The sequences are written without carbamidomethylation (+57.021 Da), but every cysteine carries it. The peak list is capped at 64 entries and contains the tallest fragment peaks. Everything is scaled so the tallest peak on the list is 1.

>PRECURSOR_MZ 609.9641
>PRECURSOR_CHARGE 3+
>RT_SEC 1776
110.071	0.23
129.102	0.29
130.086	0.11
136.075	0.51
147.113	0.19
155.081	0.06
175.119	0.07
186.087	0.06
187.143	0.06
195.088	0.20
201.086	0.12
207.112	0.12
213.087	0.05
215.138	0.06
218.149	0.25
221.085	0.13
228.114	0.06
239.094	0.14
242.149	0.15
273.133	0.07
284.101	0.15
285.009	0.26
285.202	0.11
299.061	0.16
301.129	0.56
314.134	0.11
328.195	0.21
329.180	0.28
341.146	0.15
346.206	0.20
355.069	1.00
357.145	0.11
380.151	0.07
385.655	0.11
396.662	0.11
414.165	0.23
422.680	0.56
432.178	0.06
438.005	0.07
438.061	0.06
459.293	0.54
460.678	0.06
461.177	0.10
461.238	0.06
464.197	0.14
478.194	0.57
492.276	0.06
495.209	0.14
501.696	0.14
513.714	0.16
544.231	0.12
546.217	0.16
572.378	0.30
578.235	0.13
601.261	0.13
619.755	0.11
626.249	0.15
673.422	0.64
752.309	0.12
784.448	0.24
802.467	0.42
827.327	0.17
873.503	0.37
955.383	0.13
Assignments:
mz,ion
147.11,y1
218.15,y2
346.21,y3
459.29,y4
572.38,y5
673.42,y6
802.47,y7
873.50,y8
301.13,b2
495.21,b4
626.25,b5
357.15,b6^2
385.66,b7^2
827.33,b8
414.17,b8^2
955.38,b9
478.19,b9^2
513.71,b10^2
578.24,b11^2
129.10,y1-H2O
130.09,y1-NH3
328.20,y3-H2O
329.18,y3-NH3
492.28,y9-H2O^2
619.76,b12-H2O^2
273.13,a2
186.09,int(GQ)
187.14,int(TL-CO)
195.09,int(HG)
201.09,int(AE)
215.14,int(TL)
242.15,int(LQ)
110.07,Imm-H
136.08,Imm-Y
Best candidate: YHGHMSGGQAETLLQAK 99%
PTMs: none | Formula: C78H122N24O25S | Calculated mass: 1826.8734 Da | Intensity explained: 62% | Source protein: Tyrosine-protein phosphatase non-receptor type 6 (PTPN6, P29350) | Taxon: Homo sapiens | Observed mass: 1826.870 Da | Residues whose order the peaks leave open: Y1-H2, G3-H4

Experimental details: The sample analysed here came from Homo sapiens. The method of fragmentation was HCD.